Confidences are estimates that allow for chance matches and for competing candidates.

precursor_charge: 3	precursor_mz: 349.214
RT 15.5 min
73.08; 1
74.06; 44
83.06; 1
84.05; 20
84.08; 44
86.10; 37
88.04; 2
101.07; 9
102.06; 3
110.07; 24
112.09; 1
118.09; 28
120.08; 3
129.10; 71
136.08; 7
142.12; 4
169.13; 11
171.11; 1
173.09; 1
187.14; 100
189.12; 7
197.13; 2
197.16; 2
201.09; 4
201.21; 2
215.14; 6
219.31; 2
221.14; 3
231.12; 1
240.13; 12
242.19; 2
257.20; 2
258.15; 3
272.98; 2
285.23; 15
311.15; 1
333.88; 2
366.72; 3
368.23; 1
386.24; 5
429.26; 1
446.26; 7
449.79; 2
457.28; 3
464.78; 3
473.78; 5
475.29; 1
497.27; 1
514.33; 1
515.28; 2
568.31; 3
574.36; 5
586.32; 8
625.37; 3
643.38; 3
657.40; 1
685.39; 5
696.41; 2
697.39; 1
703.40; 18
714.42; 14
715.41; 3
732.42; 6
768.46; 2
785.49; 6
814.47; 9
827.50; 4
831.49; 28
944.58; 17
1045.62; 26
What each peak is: 118.09: y1 +V | 189.12: y2 +A | 446.26: y4 +KE | 574.36: y5 +K | 703.40: y6 +E | 831.49: y7 +K | 944.58: y8 +I | 215.14: b2 +TI | 429.26: b7(2+) | 464.78: b8(2+) +A | 171.11: y2-H2O | 685.39: y6-H2O | 814.47: y7-NH3 | 197.13: b2-H2O | 74.06: a1 | 187.14: a2 | 1045.62: parent | 173.09: internal EA-CO | 201.09: internal EA | 240.13: internal KE-H2O | 242.19: internal IK | 257.20: internal KK | 258.15: internal KE | 368.23: internal KEK-H2O | 386.24: internal KEK | 457.28: internal KKEA | 514.33: internal KEKK | 515.28: internal EKKE | 84.05: immonium E-H2O | 84.08: immonium K-NH3 | 86.10: immonium L/I | 102.06: immonium E
Call: TIKEKKEAV
ID confidence: confident
Runners-up: nothing close
Monoisotopic mass: 1044.6179 Da
Cleavages seen: 7 of 8
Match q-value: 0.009
Protein: Dystonin (DST, Q03001)
Location: 4359-4367
Observed mass: 1044.620 Da

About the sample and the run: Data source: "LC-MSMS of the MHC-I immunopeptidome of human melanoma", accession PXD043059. Sample origin: Homo sapiens. The sample: extract: MHC class I immunoprecipitated peptides. These peptides were analyzed without prior protease digestion. Measurements were performed with orbitrap as the instrument.